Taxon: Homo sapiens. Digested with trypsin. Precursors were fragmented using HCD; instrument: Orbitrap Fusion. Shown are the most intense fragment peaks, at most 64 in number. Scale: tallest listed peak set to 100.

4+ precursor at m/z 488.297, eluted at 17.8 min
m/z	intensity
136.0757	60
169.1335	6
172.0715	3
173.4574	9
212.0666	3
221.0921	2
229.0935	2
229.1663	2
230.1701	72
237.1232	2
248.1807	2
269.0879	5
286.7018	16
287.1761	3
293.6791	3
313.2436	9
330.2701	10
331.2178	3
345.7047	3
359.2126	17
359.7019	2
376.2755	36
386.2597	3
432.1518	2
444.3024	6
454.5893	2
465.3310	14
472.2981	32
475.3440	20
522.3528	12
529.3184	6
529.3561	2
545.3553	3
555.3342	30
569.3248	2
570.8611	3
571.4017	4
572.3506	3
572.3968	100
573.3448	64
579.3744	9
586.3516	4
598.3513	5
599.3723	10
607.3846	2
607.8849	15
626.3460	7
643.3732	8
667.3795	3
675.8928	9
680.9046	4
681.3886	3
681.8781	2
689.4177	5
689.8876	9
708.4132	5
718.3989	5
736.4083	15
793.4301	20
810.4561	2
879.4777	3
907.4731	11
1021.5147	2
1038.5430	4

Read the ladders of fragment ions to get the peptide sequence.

Precursor m/z 488.297, charge 4+, neutral mass 1949.159 Da.

y ladder, starting at 19.018 for water plus a proton, read from the C-terminus:
y1 376.2755: +357.2577 = K(+229.16)
y2 475.3440: +99.0685 = V
y3 572.3968: +97.0528 = P
Step from the last y ion to MH+: 1377.77 = a gap, not read here

b series | from N-terminus | start H+ (1.007):
b1 359.2126: +358.2053 = E with the terminal +229.16
b2 472.2981: +113.0855 = L/I
b3 573.3448: +101.0467 = T
b4 736.4083: +163.0635 = Y
b5 793.4301: +57.0218 = G
b6 907.4731: +114.0430 = N
b7 1021.5147: +114.0416 = N

b 1021.5147 plus y 572.3968 differs from the neutral mass plus two protons by 357.26 = K(+229.16)

Peptide matched to the spectrum: [TMT6plex]-EITYGNNK[TMT6plex]PVK[TMT6plex], computed mass 1949.155 Da. Caveat: nothing in these steps tells L from I.

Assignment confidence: 0.99
Labelled peaks:
imm. Y 136.0757
internal GN 172.0715
internal YG 221.0921
internal NN 229.0935
cleaved tag 230.1701
y3^2+ 286.7018
a1 331.2178
b1 359.2126
y1 376.2755
a2 444.3024
y4^2+ 465.3310
b2 472.2981
y2 475.3440
y5^2+ 522.3528
a3 545.3553
b3-H2O 555.3342
y6-NH3^2+ 570.8611
y3 572.3968
b3 573.3448
y6^2+ 579.3744
internal NNK[TMT6plex] 586.3516
y7-NH3^2+ 599.3723
y7^2+ 607.8849
internal GNNK[TMT6plex] 643.3732
y8-NH3^2+ 680.9046
y8^2+ 689.4177
b8^2+ 689.8876
a4 708.4132
b4-H2O 718.3989
b4 736.4083
b5 793.4301
a6 879.4777
b6 907.4731
b7 1021.5147